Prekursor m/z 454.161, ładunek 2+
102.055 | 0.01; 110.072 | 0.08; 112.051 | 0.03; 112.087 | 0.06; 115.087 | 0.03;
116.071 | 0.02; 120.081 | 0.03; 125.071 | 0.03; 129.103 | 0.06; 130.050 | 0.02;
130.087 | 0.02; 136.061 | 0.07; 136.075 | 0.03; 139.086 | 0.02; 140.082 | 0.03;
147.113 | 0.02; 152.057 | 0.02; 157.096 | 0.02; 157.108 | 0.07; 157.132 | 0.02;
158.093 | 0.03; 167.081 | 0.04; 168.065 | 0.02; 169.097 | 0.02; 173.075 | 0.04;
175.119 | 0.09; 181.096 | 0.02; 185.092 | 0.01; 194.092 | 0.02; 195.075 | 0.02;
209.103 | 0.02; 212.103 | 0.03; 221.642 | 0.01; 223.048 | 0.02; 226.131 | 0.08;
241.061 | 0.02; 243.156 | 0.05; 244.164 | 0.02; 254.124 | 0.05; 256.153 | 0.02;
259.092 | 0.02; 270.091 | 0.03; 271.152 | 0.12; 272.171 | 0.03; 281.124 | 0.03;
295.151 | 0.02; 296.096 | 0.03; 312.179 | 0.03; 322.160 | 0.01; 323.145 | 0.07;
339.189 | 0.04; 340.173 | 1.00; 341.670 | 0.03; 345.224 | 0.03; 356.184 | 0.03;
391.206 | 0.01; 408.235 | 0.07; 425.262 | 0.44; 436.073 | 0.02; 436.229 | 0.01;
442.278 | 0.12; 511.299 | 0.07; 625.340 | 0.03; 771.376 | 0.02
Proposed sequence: S[Phospho]MS[Phospho]PAVR
How sure: 0.90
Elemental formula: C30H56N10O16P2S | Explained intensity: 14% | Cleavages seen: 3 of 6 | Protein match: dynamin GTPase (NCU09808, Q7SDJ3) | Neutral mass: 906.307 Da | Residues whose order the peaks leave open: S1-S3, A5-V6
Fragment annotation: 112.087 -> Imm-R-NH3; 157.108 -> y1-H2O; 158.093 -> y1-NH3; 175.119 -> y1; 221.642 -> y4^2+; 256.153 -> y5-H3PO4^2+; 345.224 -> y3; 442.278 -> y4; 511.299 -> y5-H3PO4

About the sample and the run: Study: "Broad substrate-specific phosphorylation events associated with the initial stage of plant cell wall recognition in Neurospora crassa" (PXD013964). Sample organism: Neurospora crassa. Digestion of the proteins employed trypsin. The mass spectrometer used for acquisition was Q Exactive.